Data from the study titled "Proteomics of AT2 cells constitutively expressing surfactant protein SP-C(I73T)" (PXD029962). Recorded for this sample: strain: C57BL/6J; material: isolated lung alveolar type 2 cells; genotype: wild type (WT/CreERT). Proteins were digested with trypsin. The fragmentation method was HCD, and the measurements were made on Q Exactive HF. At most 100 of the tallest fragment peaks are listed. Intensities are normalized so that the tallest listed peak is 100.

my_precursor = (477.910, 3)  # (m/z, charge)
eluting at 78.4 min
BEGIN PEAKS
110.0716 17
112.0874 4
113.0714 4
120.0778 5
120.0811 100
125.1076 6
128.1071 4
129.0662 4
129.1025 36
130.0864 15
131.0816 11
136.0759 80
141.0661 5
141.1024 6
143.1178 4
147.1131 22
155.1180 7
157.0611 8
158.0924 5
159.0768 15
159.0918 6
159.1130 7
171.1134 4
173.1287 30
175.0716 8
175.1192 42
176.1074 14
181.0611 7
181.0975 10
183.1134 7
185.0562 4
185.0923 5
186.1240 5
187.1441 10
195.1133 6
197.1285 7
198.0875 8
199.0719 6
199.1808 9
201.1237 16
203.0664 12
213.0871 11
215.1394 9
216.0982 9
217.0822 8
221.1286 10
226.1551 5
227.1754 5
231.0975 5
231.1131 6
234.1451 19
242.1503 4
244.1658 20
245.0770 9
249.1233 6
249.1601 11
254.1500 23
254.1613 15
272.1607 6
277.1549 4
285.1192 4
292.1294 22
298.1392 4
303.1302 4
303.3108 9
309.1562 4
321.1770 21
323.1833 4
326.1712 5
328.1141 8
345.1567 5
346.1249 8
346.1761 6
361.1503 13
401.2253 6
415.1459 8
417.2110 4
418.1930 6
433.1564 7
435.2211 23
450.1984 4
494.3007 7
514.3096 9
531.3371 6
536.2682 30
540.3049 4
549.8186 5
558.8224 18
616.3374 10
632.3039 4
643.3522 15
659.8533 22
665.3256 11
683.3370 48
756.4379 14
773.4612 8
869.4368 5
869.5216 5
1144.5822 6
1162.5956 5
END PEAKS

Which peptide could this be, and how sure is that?
ASIYQSVFTNSSK - 99%

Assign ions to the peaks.
120.0811 = imm F, 136.0759 = imm Y, 683.3370 = y6, 129.1025 = y1-H2O, 536.2682 = y5, 173.1287 = internal-SI-CO, 435.2211 = b4, 254.1500 = b3-H2O, 292.1294 = internal-YQ, 147.1131 = y1, 321.1770 = y3, 244.1658 = a3, 234.1451 = y2, 201.1237 = internal-SI, 159.0768 = b2, 130.0864 = y1-NH3, 665.3256 = y6-H2O, 249.1601 = internal-IY-CO, 131.0816 = a2, 221.1286 = internal-FT-CO, 216.0982 = internal-QS, 175.0716 = internal-SS, 198.0875 = internal-QS-H2O, 157.0611 = internal-SS-H2O, 183.1134 = internal-SI-H2O, 272.1607 = b3, 231.1131 = internal-FT-H2O, 249.1233 = internal-FT, 418.1930 = y4-NH3, 869.4368 = y8, 141.0661 = b2-H2O, 450.1984 = internal-FTNS, 417.2110 = b4-H2O, 632.3039 = b6-H2O, 303.1302 = internal-TNS, 277.1549 = internal-IY, 285.1192 = internal-TNS-H2O

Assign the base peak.
The peak at m/z 120.0811 comes from imm F, that is, the immonium ion of phenylalanine.

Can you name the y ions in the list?
y1, y2, y3, y5, y6 and y8.